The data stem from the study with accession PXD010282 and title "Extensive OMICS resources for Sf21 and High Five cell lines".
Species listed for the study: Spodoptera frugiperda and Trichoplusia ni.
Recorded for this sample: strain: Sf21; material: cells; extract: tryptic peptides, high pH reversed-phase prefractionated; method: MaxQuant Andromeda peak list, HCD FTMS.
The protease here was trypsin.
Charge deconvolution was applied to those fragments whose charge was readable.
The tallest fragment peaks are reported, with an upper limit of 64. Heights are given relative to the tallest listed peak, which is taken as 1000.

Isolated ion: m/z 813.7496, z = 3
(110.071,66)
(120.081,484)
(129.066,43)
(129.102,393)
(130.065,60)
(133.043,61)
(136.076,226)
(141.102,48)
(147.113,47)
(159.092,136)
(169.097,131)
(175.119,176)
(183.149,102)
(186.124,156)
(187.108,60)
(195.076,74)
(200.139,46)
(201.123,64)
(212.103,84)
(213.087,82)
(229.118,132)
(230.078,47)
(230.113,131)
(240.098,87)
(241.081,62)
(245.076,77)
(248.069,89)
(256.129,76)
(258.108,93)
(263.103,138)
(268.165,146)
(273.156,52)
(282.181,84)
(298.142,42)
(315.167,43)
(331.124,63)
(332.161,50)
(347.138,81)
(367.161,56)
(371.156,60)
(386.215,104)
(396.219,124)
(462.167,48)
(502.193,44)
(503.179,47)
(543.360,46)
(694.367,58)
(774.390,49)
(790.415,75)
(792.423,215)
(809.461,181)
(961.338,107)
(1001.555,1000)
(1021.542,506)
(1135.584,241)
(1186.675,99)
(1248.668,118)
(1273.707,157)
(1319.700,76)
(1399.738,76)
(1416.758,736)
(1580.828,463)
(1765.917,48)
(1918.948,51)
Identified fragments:
175.119,y1 +R
543.360,y5
809.461,y7 +HE
1021.542,y9 +PD
1135.584,y10 +N
1248.668,y11 +L
1319.700,y12 +A
1416.758,y13 +P
790.415,y14^2 +Y
1765.917,y16 +SV
229.118,b2 +LD
1399.738,y13-17
298.142,b3-18
201.123,a2
282.181,int. PAL
332.161,int. YPA
347.138,int. SC(+57.02)V
462.167,int. DSC(+57.02)V
110.071,imm(H)
133.043,imm(C(cam))
136.076,imm(Y)
ID: LDSC(+57.02)VVSVYPALNPDHEALALR (secure, 99%)
Formula: C107H171N29O34S | Matched intensity: 36% | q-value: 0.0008 | Observed mass: 2438.227 Da | Stretches of unproven order: L1-D2, S3-V6, S7-V8, P14-D15, H16-E17, A18-L21